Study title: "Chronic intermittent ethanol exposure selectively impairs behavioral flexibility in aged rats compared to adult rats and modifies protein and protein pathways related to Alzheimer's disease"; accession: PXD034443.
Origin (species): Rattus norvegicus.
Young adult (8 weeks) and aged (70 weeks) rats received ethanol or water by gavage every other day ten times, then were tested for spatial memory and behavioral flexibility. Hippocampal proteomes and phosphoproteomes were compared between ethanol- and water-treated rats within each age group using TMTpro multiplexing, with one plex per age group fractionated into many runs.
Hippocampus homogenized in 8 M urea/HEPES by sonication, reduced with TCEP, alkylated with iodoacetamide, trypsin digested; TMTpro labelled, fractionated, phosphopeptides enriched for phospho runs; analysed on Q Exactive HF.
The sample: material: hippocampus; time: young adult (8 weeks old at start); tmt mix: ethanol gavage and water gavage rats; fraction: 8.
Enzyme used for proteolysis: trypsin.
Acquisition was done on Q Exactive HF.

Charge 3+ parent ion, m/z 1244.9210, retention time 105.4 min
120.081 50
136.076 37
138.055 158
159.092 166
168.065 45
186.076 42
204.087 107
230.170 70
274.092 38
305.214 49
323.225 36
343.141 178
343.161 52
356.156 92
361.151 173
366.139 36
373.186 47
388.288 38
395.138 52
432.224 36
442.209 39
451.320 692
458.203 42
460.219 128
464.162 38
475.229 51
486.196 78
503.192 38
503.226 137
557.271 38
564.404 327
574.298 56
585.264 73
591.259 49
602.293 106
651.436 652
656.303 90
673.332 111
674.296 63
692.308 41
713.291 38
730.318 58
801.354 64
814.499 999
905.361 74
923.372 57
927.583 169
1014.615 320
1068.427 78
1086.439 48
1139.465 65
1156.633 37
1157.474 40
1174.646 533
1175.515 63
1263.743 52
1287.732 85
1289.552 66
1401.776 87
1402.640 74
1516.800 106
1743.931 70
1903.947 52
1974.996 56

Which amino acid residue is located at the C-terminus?
The residue is lysine (K).

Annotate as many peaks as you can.
451.320 y1+, 564.404 y2+, 651.436 y3+, 814.499 y4+, 927.583 y5+, 1014.615 y6+, 1174.646 y7+, 1287.732 y8+, 1401.776 y9+, 1516.800 y10+, 1743.931 y13+, 1903.947 y14+, 1974.996 y15+, 361.151 b3+, 460.219 b4+, 591.259 b5+, 692.308 b6+, 923.372 b8+, 1086.439 b9+, 1157.474 b10+, 1156.633 y7-H2O+, 343.141 b3-H2O+, 442.209 b4-H2O+, 674.296 b6-H2O+, 905.361 b8-H2O+, 1068.427 b9-H2O+, 1139.465 b10-H2O+, 432.224 a4+, 343.161 internal LDN, 356.156 internal PSGN, 373.186 internal SWV, 395.138 internal C[Carbamidomethyl]AY, 464.162 internal MTC[Carbamidomethyl]A, 503.192 internal DNIC[Carbamidomethyl], 503.226 internal PSGNF, 602.293 internal PSGNFV, 120.081 immonium F, 136.076 immonium Y, 159.092 immonium W, 305.214 whole tag

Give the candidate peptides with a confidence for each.
SSWVMTC[Carbamidomethyl]AYAPSGNFVAC[Carbamidomethyl]GGLDNIC[Carbamidomethyl]SIYSLK[TMTpro]
P(correct): 99%
Also possible: n/a

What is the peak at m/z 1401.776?
The ion y9+ gives the peak at m/z 1401.776; it corresponds to the last 9 residues (NICSIYSLK), charge 1+.

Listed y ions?
y1, y2, y3, y4, y5, y6, y7, y8, y9, y10, y13, y14 and y15.

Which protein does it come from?
Guanine nucleotide-binding protein G(I)/G(S)/G(T) subunit beta-2 (Gnb2, P54313), residues 97 to 127 (other genes whose proteins hold it: 1).

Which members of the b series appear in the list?
b3, b4, b5, b6, b8, b9 and b10.